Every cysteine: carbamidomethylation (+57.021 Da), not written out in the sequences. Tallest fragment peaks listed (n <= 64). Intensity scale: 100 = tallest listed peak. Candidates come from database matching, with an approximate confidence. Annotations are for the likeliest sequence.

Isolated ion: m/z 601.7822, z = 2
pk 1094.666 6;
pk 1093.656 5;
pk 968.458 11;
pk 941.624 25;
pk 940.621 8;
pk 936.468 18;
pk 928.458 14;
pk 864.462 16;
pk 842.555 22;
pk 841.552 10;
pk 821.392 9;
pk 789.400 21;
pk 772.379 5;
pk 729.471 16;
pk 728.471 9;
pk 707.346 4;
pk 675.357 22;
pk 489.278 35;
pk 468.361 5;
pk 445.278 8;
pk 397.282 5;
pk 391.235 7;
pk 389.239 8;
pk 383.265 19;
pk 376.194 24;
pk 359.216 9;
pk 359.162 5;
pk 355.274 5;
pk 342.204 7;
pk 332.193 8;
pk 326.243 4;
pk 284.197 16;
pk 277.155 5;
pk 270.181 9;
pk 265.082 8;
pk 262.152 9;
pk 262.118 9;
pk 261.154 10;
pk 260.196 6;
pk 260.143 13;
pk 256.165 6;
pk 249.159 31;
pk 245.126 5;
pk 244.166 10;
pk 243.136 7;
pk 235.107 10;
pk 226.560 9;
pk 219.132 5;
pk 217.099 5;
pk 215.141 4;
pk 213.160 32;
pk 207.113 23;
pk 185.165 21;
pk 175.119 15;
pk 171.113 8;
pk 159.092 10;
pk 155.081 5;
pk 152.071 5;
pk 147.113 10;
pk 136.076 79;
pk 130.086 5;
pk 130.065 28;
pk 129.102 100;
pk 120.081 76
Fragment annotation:
imm Y 136.08
imm F 120.08
y4 489.28
y3 376.19
a2 207.11
y1 175.12
y7 968.46
b2 235.11
imm W 159.09
y6 821.39
y2 262.15
y2-NH3 245.13
b2-H2O 217.10
y5 707.35
Suggested sequence: AYFNW[+31.9898]INSR
Confidence: speculative, 30%

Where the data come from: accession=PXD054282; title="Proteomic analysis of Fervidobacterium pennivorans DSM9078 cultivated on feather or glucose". Sample species: Fervidobacterium pennivorans DSM 9078. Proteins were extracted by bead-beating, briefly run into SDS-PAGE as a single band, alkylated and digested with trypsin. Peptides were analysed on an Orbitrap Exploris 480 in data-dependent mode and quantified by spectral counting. The sample: strain: DSM 9078; genome: CP003260. Protein digestion was performed with trypsin. Instrument of acquisition: Orbitrap Exploris 480.